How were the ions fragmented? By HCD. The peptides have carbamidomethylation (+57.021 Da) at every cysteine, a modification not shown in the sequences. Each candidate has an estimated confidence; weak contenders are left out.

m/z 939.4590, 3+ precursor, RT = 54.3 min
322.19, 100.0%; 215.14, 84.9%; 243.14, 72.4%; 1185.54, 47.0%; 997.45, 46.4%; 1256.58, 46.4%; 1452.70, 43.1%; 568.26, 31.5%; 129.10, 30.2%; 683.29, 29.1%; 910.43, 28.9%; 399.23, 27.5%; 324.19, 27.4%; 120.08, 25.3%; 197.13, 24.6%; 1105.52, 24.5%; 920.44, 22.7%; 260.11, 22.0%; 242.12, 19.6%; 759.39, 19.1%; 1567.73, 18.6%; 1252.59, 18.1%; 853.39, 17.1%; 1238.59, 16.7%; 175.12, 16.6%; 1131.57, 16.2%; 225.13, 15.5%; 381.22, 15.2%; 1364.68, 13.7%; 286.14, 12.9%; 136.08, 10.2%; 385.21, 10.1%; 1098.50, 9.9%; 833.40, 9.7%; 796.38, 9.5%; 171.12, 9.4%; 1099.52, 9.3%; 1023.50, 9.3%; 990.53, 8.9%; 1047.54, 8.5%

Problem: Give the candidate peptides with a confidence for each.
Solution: ELVGIDYSLMKDPVASTSNLDMDFR
Confidence: confident, 99%

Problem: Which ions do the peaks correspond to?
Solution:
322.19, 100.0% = y2; 215.14, 84.9% = a2; 243.14, 72.4% = b2; 1185.54, 47.0% = y10; 997.45, 46.4% = y8; 1256.58, 46.4% = y11; 1452.70, 43.1% = y13; 568.26, 31.5% = y4; 129.10, 30.2% = n/a; 683.29, 29.1% = y5; 910.43, 28.9% = y7; 399.23, 27.5% = b4; 324.19, 27.4% = b3-H2O; 120.08, 25.3% = F immonium; 197.13, 24.6% = int(PV); 1105.52, 24.5% = n/a; 920.44, 22.7% = n/a; 260.11, 22.0% = n/a; 242.12, 19.6% = n/a; 759.39, 19.1% = n/a; 1567.73, 18.6% = y14; 1252.59, 18.1% = n/a; 853.39, 17.1% = n/a; 1238.59, 16.7% = n/a; 175.12, 16.6% = y1; 1131.57, 16.2% = n/a; 225.13, 15.5% = b2-H2O; 381.22, 15.2% = b4-H2O; 1364.68, 13.7% = n/a; 286.14, 12.9% = n/a; 136.08, 10.2% = Y immonium; 385.21, 10.1% = int(VGID); 1098.50, 9.9% = y9; 833.40, 9.7% = n/a; 796.38, 9.5% = y6; 171.12, 9.4% = int(GI); 1099.52, 9.3% = n/a; 1023.50, 9.3% = n/a; 990.53, 8.9% = b9; 1047.54, 8.5% = n/a

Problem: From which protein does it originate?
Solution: Phospholipid transfer protein (PLTP, P55058), residues 211 to 235.

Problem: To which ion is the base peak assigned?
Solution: The signal at m/z 322.19 is annotated y2: the last 2 residues (FR), charge 1+.

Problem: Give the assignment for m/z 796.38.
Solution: The ion y6 accounts for m/z 796.38: the last 6 residues (LDMDFR), charge 1+.

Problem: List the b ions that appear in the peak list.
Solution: b2, b4 and b9.